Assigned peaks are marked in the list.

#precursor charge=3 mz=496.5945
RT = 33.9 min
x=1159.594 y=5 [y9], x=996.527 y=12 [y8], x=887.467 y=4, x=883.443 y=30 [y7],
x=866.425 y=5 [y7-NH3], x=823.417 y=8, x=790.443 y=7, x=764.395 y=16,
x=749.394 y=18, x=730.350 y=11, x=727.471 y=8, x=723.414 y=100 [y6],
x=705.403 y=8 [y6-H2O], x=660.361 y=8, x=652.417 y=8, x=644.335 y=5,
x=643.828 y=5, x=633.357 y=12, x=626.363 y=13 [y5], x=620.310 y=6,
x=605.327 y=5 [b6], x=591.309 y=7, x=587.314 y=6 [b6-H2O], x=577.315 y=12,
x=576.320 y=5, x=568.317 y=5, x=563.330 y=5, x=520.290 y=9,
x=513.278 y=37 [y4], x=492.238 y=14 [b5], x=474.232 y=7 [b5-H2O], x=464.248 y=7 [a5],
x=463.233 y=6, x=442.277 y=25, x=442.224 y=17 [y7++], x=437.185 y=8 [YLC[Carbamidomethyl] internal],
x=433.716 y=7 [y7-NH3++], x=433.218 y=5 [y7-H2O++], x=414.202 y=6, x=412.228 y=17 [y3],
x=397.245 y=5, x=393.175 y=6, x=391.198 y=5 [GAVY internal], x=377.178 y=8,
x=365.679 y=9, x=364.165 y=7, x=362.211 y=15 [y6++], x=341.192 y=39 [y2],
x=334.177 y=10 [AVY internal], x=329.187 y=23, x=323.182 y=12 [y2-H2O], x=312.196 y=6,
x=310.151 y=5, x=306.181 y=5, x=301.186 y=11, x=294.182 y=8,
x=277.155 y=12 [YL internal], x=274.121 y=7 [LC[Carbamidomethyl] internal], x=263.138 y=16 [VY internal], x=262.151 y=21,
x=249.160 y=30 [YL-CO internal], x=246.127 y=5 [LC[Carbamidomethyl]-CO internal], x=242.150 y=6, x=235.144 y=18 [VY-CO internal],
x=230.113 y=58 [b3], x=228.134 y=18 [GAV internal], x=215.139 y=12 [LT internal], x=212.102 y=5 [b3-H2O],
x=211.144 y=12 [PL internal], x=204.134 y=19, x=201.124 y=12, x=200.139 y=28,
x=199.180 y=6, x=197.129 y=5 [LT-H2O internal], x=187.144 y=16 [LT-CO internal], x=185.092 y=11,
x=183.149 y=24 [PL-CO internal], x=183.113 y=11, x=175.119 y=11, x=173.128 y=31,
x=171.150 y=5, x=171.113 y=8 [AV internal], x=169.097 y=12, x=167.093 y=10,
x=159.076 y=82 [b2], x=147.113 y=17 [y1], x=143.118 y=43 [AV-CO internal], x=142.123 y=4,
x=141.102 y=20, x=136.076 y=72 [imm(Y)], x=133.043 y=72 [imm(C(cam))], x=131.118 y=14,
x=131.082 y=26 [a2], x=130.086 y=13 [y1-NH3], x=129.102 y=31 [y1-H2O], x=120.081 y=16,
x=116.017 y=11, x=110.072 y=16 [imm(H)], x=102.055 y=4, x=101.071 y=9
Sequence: TGAVYLC[Carbamidomethyl]PLTAH[Carbamidomethyl]K
Probability correct: 75%
Not ruled out: -
Observed mass: 1486.762 Da

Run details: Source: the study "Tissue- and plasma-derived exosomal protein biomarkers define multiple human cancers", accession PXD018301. The study's record names Homo sapiens and Mus musculus. Protease: trypsin. Precursors were fragmented using HCD.